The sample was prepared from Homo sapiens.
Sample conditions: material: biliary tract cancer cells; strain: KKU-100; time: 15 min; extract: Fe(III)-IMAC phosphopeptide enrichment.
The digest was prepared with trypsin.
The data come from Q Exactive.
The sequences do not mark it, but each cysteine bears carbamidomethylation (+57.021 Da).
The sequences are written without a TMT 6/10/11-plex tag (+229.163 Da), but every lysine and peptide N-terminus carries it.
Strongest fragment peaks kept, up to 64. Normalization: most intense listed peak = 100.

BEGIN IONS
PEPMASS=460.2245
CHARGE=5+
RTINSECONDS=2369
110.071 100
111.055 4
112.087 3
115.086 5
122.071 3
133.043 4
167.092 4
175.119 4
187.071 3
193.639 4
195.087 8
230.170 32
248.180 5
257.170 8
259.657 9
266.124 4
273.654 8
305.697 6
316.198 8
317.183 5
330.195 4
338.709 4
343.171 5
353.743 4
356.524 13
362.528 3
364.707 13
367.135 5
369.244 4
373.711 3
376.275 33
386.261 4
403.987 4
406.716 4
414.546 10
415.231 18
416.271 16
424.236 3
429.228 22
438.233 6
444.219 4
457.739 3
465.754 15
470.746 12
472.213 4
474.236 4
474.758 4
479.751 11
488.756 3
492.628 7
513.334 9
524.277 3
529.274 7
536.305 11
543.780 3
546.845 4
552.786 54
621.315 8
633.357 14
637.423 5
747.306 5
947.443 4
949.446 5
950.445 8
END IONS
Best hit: RCLS[Phospho]ETHGEREPCK
Probability: 0.90
Also possible: RCLSET[Phospho]HGEREPCK, probability 0.05
Modifications: phosphorylation on S4
Chemical formula: C85[13C]8H156N27[15N]2O32PS2
Calculated mass: 2296.0859 Da
Precursor error: +0.1 ppm
Matched intensity: 61%
Bond coverage: 9 of 13
From protein: E3 SUMO-protein ligase CBX4 (CBX4, O00257)
Location: 412-425
Taxon: Homo sapiens
Measured neutral mass: 2296.086 Da
Fragment assignments for the first candidate: imm(H) at 110.071; imm(R-NH3) at 112.087; imm(C(cam)) at 133.043; internal-HG-CO at 167.092; internal-GE at 187.071; b1²⁺ at 193.639; internal-HG at 195.087; whole tag at 230.170; b2²⁺ at 273.654; y3²⁺ at 317.183; b3²⁺ at 330.195; internal-GER at 343.171; b4-H3PO4²⁺ at 364.707; y1 at 376.275; y8³⁺ at 414.546; b5-H3PO4²⁺ at 429.228; internal-GERE at 472.213; b6-H3PO4²⁺ at 479.751; y6²⁺ at 524.277; b2-NH3 at 529.274; y2 at 536.305; y7-H2O²⁺ at 543.780; y7²⁺ at 552.786; y8²⁺ at 621.315; y3 at 633.357